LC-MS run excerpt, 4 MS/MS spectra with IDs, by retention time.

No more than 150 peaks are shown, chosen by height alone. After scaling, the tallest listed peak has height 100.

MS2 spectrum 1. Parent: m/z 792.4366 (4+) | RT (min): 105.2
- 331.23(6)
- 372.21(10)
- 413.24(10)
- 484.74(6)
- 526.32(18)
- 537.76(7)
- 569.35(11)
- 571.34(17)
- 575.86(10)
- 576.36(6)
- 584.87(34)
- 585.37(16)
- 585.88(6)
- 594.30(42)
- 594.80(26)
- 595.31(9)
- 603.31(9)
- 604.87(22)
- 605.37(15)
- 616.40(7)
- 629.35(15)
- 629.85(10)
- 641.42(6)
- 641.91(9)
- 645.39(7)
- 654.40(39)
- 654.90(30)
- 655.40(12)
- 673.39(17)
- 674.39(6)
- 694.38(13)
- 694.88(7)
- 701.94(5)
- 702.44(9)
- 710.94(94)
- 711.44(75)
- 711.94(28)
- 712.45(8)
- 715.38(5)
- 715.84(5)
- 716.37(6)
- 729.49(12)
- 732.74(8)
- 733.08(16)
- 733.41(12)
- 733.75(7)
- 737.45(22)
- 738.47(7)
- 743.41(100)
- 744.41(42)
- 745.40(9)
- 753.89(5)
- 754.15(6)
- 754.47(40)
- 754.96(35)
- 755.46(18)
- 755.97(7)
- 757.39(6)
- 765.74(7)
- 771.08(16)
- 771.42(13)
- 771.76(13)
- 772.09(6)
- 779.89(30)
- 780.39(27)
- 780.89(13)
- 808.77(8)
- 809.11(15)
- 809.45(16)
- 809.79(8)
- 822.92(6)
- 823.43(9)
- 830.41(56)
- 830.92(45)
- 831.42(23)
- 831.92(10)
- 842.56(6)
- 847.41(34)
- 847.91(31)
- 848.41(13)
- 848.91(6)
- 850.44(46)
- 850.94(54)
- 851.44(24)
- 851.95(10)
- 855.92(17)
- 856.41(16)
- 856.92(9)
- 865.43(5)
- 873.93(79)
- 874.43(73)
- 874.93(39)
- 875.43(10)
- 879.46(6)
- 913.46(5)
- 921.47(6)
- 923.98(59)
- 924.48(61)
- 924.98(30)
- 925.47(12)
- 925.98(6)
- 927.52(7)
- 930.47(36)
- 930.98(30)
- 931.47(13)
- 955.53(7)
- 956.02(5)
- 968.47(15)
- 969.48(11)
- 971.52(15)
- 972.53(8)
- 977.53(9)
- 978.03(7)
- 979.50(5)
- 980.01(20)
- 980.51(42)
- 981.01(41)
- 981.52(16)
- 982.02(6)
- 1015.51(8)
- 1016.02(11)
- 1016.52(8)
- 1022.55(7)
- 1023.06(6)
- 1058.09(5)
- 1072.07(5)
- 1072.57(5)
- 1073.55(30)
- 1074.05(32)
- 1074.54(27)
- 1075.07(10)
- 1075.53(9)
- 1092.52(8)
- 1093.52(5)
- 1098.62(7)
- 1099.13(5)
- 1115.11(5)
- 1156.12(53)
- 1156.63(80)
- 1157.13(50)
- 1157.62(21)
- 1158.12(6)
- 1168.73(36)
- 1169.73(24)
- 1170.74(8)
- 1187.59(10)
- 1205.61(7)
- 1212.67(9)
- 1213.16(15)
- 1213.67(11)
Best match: SIQ[+0.9840]LKPVGTVLAVLSTDEGSAKDIPAWIQ[+0.9840]K
Confidence in the match: 0.85
Runners-up: another sequence or form (confidence 0.15)
Ion assignments: 743.41 y6; 372.21 y6 2+; 971.52 y8; 629.35 y11 2+; 779.89 y14 2+; 830.41 y15 2+; 873.93 y16 2+; 930.47 y17 2+; 980.01 y18 2+; 1015.51 y19 2+; 1072.07 y20 2+; 571.34 b5; 569.35 b11 2+; 604.87 b12 2+; 654.40 b13 2+; 710.94 b14 2+; 754.47 b15 2+; 955.53 b19 2+; 1098.62 b22 2+; 732.74 b22 3+; 1156.12 b23 2+; 771.08 b23 3+; 1212.67 b24 2+; 808.77 b24 3+; 865.43 y16-NH3 2+; 921.47 y17-H2O 2+; 645.39 b13-H2O 2+; 701.94 b14-H2O 2+; 702.44 b14-NH3 2+; 605.37 b12 2+ iso1; 629.85 y11 2+ iso1; 654.90 b13 2+ iso1; 655.40 b13 2+ iso2; 711.44 b14 2+ iso1; 711.94 b14 2+ iso2; 712.45 b14 2+ iso3; 733.08 b22 3+ iso1; 733.41 b22 3+ iso2; 733.75 b22 3+ iso3; 744.41 y6 iso1; 754.96 b15 2+ iso1; 755.46 b15 2+ iso2; 755.97 b15 2+ iso3; 771.42 b23 3+ iso1; 771.76 b23 3+ iso2; 772.09 b23 3+ iso3; 780.39 y14 2+ iso1; 780.89 y14 2+ iso2; 809.11 b24 3+ iso1; 809.45 b24 3+ iso2; 809.79 b24 3+ iso3; 830.92 y15 2+ iso1; 831.42 y15 2+ iso2; 831.92 y15 2+ iso3; 874.43 y16 2+ iso1; 874.93 y16 2+ iso2; 875.43 y16 2+ iso3; 930.98 y17 2+ iso1; 972.53 y8 iso1; 980.51 y18 2+ iso1; 981.01 y18 2+ iso2; 981.52 y18 2+ iso3; 1072.57 y20 2+ iso1; 1099.13 b22 2+ iso1; 1156.63 b23 2+ iso1; 1157.13 b23 2+ iso2; 1157.62 b23 2+ iso3; 1213.16 b24 2+ iso1; 1213.67 b24 2+ iso2

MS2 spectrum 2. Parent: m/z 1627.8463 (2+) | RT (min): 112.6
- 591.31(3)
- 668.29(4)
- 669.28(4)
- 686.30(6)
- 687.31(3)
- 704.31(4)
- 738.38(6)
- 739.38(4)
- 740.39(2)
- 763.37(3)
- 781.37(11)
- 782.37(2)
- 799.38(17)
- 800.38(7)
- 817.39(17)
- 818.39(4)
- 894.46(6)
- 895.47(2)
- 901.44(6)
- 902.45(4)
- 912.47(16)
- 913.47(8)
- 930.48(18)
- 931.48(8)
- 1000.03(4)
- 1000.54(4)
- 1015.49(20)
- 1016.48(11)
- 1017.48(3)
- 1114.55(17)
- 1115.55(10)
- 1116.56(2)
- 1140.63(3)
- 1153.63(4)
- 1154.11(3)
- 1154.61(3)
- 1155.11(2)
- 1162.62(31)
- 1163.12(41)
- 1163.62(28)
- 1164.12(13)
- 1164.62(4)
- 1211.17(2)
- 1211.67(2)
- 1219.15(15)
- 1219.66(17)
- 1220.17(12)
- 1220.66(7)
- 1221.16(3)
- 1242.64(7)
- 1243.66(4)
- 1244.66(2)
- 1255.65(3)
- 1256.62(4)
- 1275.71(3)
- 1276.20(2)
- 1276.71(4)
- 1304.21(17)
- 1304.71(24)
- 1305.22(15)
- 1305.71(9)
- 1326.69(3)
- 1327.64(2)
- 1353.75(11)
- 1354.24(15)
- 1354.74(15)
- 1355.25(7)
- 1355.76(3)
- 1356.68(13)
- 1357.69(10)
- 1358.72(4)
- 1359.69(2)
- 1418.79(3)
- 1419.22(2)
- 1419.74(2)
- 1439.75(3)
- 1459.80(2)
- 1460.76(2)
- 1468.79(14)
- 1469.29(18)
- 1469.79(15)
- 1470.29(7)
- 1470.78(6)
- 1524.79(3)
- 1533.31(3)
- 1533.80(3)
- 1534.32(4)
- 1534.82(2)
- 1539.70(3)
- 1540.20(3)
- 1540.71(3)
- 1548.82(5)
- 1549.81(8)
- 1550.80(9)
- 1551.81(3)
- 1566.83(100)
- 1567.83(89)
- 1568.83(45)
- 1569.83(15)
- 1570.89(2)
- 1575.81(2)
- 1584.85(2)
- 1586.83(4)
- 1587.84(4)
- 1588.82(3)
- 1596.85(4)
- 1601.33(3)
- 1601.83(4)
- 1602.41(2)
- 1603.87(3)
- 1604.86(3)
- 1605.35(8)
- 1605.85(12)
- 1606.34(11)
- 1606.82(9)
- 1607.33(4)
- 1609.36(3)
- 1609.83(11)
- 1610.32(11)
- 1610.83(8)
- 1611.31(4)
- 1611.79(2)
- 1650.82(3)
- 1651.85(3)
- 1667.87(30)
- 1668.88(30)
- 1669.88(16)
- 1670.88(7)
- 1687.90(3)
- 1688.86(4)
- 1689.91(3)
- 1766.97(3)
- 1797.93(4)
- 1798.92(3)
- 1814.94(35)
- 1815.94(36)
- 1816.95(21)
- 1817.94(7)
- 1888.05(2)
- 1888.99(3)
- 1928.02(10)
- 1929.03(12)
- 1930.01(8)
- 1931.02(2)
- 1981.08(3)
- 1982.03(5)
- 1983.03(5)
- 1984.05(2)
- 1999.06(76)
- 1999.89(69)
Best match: STETEVGIIPIDAIFTPINKVNYFVESTR with an M+1 precursor
Confidence in the match: 0.99
Ion assignments: 591.31 y5; 738.38 y6; 901.44 y7; 1015.49 y8; 1114.55 y9; 1242.64 y10; 1356.68 y11; 1566.83 y13; 1667.87 y14; 1814.94 y15; 1928.02 y16; 1999.06 y17; 1000.03 y17 2+; 1162.62 y20 2+; 1219.15 y21 2+; 1275.71 y22 2+; 1304.21 y23 2+; 1353.75 y24 2+; 1468.79 y26 2+; 1533.31 y27 2+; 704.31 b7; 817.39 b8; 930.48 b9; 1140.63 b11; 1255.65 b12; 1326.69 b13; 1439.75 b14; 1586.83 b15; 1687.90 b16; 1548.82 y13-H2O; 1549.81 y13-NH3; 1650.82 y14-NH3; 1797.93 y15-NH3; 1981.08 y17-H2O; 1982.03 y17-NH3; 1154.11 y20-NH3 2+; 1459.80 y26-H2O 2+; 1524.79 y27-NH3 2+; 686.30 b7-H2O; 799.38 b8-H2O; 912.47 b9-H2O; 739.38 y6 iso1; 740.39 y6 iso2; 800.38 b8-H2O iso1; 818.39 b8 iso1; 902.45 y7 iso1; 913.47 b9-H2O iso1; 931.48 b9 iso1; 1016.48 y8 iso1; 1017.48 y8 iso2; 1115.55 y9 iso1; 1116.56 y9 iso2; 1154.61 y20-NH3 2+ iso1; 1155.11 y20-NH3 2+ iso2; 1163.12 y20 2+ iso1; 1163.62 y20 2+ iso2; 1164.12 y20 2+ iso3; 1219.66 y21 2+ iso1; 1220.17 y21 2+ iso2; 1220.66 y21 2+ iso3; 1276.20 y22 2+ iso1; 1276.71 y22 2+ iso2; 1304.71 y23 2+ iso1; 1305.22 y23 2+ iso2; 1305.71 y23 2+ iso3; 1354.24 y24 2+ iso1; 1354.74 y24 2+ iso2; 1355.25 y24 2+ iso3; 1357.69 y11 iso1; 1469.29 y26 2+ iso1; 1469.79 y26 2+ iso2; 1470.29 y26 2+ iso3; 1533.80 y27 2+ iso1; 1550.80 y13-NH3 iso1; 1551.81 y13-NH3 iso2; 1567.83 y13 iso1; 1568.83 y13 iso2; 1569.83 y13 iso3; 1587.84 b15 iso1; 1668.88 y14 iso1; 1669.88 y14 iso2; 1670.88 y14 iso3; 1798.92 y15-NH3 iso1; 1815.94 y15 iso1; 1816.95 y15 iso2; 1929.03 y16 iso1; 1983.03 y17-NH3 iso1

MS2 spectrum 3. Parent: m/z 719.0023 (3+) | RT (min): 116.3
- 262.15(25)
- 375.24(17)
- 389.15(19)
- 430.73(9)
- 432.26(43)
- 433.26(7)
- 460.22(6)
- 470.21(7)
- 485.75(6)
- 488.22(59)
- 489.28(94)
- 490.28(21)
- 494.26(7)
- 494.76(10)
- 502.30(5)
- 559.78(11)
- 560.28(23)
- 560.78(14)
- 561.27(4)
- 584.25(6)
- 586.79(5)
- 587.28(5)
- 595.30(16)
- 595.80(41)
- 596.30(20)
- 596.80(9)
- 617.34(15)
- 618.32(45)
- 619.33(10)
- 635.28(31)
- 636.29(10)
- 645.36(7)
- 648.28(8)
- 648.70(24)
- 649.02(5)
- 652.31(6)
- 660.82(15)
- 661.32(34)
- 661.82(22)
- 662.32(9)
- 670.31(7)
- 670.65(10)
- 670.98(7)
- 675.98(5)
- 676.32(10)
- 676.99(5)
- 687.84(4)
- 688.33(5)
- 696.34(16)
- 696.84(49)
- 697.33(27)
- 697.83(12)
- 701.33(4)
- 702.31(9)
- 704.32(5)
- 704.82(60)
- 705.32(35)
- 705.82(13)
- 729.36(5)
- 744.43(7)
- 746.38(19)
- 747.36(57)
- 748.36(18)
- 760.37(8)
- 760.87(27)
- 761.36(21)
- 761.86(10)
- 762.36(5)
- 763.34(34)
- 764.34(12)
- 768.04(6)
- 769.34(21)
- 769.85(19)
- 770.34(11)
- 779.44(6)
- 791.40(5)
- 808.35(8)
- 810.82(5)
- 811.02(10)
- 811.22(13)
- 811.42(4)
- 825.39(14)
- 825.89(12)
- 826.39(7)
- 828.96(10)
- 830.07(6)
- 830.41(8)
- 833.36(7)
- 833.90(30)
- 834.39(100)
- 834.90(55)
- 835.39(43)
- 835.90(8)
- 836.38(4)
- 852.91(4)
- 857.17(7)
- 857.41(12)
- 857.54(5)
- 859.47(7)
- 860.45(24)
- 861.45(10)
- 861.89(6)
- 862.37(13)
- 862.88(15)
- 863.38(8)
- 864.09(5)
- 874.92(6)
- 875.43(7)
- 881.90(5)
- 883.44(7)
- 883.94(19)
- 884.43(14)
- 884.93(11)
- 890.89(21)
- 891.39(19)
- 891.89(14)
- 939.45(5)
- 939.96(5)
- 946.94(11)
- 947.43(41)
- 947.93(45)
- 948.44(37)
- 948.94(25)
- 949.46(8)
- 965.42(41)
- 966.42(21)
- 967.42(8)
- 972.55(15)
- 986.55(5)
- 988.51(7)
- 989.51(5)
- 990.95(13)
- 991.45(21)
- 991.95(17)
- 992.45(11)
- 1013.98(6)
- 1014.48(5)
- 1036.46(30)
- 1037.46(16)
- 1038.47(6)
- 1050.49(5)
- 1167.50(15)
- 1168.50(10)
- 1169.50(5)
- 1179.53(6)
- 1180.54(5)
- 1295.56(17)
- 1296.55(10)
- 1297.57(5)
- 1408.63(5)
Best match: GAMEVFQAMAMQLEQ[+0.9840]GGLSR
Confidence in the match: 0.99
Ion assignments: 262.15 y2; 375.24 y3; 432.26 y4; 489.28 y5; 618.32 y6; 747.36 y7; 860.45 y8; 430.73 y8 2+; 988.51 y9; 494.76 y9 2+; 560.28 y10 2+; 595.80 y11 2+; 661.32 y12 2+; 696.84 y13 2+; 760.87 y14 2+; 883.94 y16 2+; 1013.98 y18 2+; 676.32 y18 3+; 389.15 b4; 488.22 b5; 635.28 b6; 763.34 b7; 834.39 b8; 965.42 b9; 1036.46 b10; 1167.50 b11; 1295.56 b12; 1408.63 b13; 729.36 y7-H2O; 485.75 y9-H2O 2+; 586.79 y11-H2O 2+; 587.28 y11-NH3 2+; 652.31 y12-H2O 2+; 687.84 y13-H2O 2+; 688.33 y13-NH3 2+; 825.39 y15-H2O 2+; 874.92 y16-H2O 2+; 875.43 y16-NH3 2+; 939.45 y17-H2O 2+; 470.21 b5-H2O; 460.22 a5; 433.26 y4 iso1; 490.28 y5 iso1; 560.78 y10 2+ iso1; 596.30 y11 2+ iso1; 596.80 y11 2+ iso2; 619.33 y6 iso1; 636.29 b6 iso1; 661.82 y12 2+ iso1; 662.32 y12 2+ iso2; 697.33 y13 2+ iso1; 697.83 y13 2+ iso2; 748.36 y7 iso1; 761.36 y14 2+ iso1; 761.86 y14 2+ iso2; 762.36 y14 2+ iso3; 764.34 b7 iso1; 825.89 y15-H2O 2+ iso1; 826.39 y15-H2O 2+ iso2; 835.39 b8 iso1; 861.45 y8 iso1; 884.43 y16 2+ iso1; 884.93 y16 2+ iso2; 966.42 b9 iso1; 967.42 b9 iso2; 989.51 y9 iso1; 1014.48 y18 2+ iso1; 1037.46 b10 iso1; 1038.47 b10 iso2; 1168.50 b11 iso1; 1169.50 b11 iso2

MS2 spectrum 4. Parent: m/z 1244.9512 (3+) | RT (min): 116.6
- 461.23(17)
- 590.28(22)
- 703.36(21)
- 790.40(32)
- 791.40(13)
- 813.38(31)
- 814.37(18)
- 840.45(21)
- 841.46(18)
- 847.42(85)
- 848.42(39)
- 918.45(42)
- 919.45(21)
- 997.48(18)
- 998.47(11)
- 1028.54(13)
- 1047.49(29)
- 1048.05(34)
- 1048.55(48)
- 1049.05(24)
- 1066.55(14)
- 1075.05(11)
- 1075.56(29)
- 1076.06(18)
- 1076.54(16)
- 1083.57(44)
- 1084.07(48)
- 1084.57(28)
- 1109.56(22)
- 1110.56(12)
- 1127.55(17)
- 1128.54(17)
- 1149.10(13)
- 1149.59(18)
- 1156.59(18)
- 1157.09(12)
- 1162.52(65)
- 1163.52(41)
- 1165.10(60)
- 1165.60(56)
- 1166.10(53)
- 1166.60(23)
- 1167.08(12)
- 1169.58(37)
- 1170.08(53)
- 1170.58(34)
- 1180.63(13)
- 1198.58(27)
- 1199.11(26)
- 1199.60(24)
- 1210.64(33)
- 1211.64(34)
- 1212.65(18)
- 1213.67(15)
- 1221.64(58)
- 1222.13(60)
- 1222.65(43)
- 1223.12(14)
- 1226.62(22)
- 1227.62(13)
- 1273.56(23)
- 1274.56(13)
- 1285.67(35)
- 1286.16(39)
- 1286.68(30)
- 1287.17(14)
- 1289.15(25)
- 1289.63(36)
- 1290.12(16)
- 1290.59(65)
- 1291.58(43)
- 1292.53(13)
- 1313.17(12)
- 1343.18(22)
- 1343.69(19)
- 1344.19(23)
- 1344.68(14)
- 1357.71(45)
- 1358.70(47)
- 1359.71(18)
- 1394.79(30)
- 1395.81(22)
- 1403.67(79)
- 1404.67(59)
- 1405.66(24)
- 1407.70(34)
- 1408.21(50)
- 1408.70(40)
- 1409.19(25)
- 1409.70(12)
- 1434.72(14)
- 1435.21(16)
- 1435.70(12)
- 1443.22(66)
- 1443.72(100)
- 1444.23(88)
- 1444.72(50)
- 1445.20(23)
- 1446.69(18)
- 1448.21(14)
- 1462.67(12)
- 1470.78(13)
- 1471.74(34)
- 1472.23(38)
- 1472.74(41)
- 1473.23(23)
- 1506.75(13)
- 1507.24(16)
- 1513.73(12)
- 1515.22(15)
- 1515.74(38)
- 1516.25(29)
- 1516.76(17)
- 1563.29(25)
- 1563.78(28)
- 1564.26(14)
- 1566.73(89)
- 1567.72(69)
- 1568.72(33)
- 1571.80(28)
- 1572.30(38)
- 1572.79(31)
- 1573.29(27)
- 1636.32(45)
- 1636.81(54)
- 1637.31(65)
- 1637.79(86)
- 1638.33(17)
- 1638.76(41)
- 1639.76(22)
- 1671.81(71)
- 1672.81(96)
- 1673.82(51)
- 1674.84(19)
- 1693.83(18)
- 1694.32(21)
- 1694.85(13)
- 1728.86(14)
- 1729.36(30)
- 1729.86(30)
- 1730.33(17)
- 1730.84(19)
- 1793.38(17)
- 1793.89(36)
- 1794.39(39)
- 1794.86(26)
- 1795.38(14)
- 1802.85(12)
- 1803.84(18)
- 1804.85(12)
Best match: IRAELEQPEILALEMMNLAYLQDEAGSLENAEK with an M+1 precursor
Confidence in the match: 0.99
Ion assignments: 461.23 y4; 590.28 y5; 703.36 y6; 790.40 y7; 847.42 y8; 918.45 y9; 1047.49 y10; 1162.52 y11; 1290.59 y12; 1403.67 y13; 1566.73 y14; 1637.79 y15; 998.47 y18 2+; 1446.69 y26 2+; 840.45 b7; 1066.55 b9; 1048.05 b18 2+; 1083.57 b19 2+; 1165.10 b20 2+; 1221.64 b21 2+; 1285.67 b22 2+; 1343.18 b23 2+; 1407.70 b24 2+; 1443.22 b25 2+; 1471.74 b26 2+; 1571.80 b28 2+; 1636.32 b29 2+; 1728.86 b31 2+; 1793.38 b32 2+; 1273.56 y12-NH3; 1048.55 b9-H2O; 1075.05 b19-NH3 2+; 1156.59 b20-NH3 2+; 1434.72 b25-NH3 2+; 1506.75 b27-NH3 2+; 1563.29 b28-NH3 2+; 791.40 y7 iso1; 841.46 b7 iso1; 848.42 y8 iso1; 919.45 y9 iso1; 1084.07 b19 2+ iso1; 1084.57 b19 2+ iso2; 1157.09 b20-NH3 2+ iso1; 1163.52 y11 iso1; 1165.60 b20 2+ iso1; 1166.10 b20 2+ iso2; 1166.60 b20 2+ iso3; 1222.13 b21 2+ iso1; 1291.58 y12 iso1; 1404.67 y13 iso1; 1405.66 y13 iso2; 1408.21 b24 2+ iso1; 1408.70 b24 2+ iso2; 1443.72 b25 2+ iso1; 1444.23 b25 2+ iso2; 1507.24 b27-NH3 2+ iso1; 1567.72 y14 iso1; 1568.72 y14 iso2; 1572.30 b28 2+ iso1; 1572.79 b28 2+ iso2; 1573.29 b28 2+ iso3; 1729.36 b31 2+ iso1; 1729.86 b31 2+ iso2; 1793.89 b32 2+ iso1; 1794.39 b32 2+ iso2

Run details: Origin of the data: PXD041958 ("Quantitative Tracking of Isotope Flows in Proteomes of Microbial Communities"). The study develops a proteomic stable isotope probing method that identifies and quantifies 15N incorporation into thousands of proteins from microbial community samples. It was validated with acid mine drainage biofilm standards of known 15N enrichment and then used to follow 15N flow from established into regrowing biofilms over time. These runs are repeat injections of one dynamic SIP sample at the first time point. Sample details: organism: acid mine drainage microbial community; material: biofilm; time: time point 0; setting: laboratory bioreactor, 40 °C, aerobic. Peptides were produced with trypsin as the protease. Note that the data were acquired on LTQ Orbitrap Velos with CID fragmentation.